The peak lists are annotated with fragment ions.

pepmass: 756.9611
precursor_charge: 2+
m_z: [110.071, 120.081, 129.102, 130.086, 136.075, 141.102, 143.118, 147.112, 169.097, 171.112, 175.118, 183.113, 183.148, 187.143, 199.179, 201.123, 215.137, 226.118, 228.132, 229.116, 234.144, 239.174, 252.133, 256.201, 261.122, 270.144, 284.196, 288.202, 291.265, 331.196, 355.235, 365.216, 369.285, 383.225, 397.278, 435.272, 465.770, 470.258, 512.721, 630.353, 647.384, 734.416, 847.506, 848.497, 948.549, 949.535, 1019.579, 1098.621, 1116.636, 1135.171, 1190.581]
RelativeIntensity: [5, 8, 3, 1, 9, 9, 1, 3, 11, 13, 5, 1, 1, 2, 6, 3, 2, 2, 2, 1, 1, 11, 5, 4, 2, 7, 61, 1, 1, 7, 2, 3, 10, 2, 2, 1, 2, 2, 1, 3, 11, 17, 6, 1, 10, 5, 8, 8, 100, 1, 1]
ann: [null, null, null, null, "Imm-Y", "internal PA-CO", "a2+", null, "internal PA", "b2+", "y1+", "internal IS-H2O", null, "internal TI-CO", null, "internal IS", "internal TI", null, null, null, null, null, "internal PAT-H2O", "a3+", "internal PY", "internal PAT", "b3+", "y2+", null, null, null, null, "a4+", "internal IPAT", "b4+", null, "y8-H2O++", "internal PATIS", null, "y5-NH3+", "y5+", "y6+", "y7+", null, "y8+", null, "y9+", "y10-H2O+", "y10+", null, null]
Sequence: LGLIPATISPYVIR
Confidence: 99%
Modifications: none
Formula: C72H121N17O18
Intensity explained: 82%
Backbone bonds with an ion: 10 of 13
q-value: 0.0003
Measured neutral mass: 1511.908 Da

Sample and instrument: The digestion used trypsin. Measured on Q Exactive. Multiply charged fragments may be listed at their singly charged m/z, since the data were charge-deconvoluted.